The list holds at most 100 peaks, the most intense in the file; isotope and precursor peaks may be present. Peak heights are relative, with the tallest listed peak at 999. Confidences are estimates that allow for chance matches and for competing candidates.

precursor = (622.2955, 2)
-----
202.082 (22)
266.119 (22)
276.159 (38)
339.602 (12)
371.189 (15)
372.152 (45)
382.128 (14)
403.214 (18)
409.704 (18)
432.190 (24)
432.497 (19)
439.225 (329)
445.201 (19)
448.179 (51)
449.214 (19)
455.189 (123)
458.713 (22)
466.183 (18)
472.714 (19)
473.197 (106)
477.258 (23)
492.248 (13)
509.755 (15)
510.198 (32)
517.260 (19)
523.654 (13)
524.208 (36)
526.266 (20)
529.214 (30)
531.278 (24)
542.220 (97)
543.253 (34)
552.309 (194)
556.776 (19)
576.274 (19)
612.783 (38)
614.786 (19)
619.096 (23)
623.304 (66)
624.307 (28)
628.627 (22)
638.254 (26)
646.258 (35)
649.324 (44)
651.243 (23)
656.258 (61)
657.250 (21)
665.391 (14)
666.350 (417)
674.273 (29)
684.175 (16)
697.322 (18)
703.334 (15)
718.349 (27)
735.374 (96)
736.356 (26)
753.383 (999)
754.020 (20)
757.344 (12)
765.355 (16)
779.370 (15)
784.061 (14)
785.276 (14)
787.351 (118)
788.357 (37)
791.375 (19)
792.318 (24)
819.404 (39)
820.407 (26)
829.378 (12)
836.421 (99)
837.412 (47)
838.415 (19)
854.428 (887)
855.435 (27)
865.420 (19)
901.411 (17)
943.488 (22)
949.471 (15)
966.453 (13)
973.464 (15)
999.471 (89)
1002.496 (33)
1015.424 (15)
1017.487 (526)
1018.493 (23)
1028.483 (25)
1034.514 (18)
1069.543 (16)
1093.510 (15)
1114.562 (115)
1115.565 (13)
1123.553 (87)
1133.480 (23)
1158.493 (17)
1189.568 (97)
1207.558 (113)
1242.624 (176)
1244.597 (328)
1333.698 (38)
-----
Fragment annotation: 276.159: y2; 439.225: y3; 552.309: y4; 666.350: y5; 753.383: y6; 854.428: y7; 1017.487: y8; 649.324: y5-NH3; 735.374: y6-H2O; 736.356: y6-NH3; 836.421: y7-H2O; 837.412: y7-NH3; 999.471: y8-H2O; 372.152: b3-H2O; 473.197: b4-H2O; 674.273: b6-H2O; 787.351: b7-H2O; 202.082: internal-SN; 466.183: internal-YTSN; 492.248: internal-NIYT; 788.357: b7-H2O isotope; 838.415: y7-NH3 isotope; 855.435: y7 isotope; 1018.493: y8 isotope
Sequence: EPYTSNIYTR
Confidence: almost certain, 99%
PTMs: none; Theoretical neutral mass: 1242.5881 Da; Error: -9.3 ppm; Matched intensity: 61%; Organism: Homo sapiens; Observed mass: 1242.576 Da; Order taken from the database: E1-P2, T9-R10

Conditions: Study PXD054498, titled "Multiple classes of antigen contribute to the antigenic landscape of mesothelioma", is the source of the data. Sample species: Homo sapiens. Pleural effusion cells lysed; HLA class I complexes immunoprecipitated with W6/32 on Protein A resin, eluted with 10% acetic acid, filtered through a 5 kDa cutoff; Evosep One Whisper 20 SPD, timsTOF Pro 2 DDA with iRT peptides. The sample: material: pleural effusion cells; clinical group: epithelioid malignant pleural mesothelioma; extract: HLA class I peptides (W6/32 immunoprecipitation). No protease was used to prepare these peptides. The instrument was Bruker Daltonics timsTOF series.